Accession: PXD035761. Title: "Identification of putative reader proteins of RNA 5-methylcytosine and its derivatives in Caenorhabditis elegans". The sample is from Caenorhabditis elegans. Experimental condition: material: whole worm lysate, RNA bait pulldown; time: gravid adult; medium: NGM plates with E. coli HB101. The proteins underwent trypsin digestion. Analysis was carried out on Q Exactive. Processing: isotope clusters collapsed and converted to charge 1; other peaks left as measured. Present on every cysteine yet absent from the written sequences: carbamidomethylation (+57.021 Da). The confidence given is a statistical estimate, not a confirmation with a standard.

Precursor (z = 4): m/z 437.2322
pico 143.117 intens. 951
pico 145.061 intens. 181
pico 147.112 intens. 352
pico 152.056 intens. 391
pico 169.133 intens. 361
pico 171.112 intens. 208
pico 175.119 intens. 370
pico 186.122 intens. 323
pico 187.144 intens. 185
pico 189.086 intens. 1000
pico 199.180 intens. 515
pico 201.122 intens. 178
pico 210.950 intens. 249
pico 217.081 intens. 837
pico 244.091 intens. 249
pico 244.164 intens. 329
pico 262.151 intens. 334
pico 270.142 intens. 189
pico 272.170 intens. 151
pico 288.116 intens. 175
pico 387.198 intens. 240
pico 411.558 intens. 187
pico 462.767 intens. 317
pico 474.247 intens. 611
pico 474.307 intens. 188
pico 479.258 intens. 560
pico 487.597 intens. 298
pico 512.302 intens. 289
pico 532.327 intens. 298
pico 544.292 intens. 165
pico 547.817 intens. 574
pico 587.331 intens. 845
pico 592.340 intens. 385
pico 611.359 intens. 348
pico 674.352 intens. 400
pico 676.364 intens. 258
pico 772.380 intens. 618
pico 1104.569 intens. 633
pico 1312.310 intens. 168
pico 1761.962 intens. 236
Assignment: DGLLDKFGKPNDTTPK
Certainty: 0.99
PTMs: none; Monoisotopic mass: 1744.8996 Da; Bond coverage: 9 of 15; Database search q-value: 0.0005; Protein's organism: Caenorhabditis elegans; Order not shown by the fragments: G2-L3, G8-K9, P10-T14
Assignments: 1104.57 -> y10; 772.38 -> y7; 479.26 -> y9++; 674.35 -> y12++; 147.11 -> y1; 244.16 -> y2; 487.60 -> y13+++; 411.56 -> y11+++; 145.06 -> a2; 544.29 -> y15+++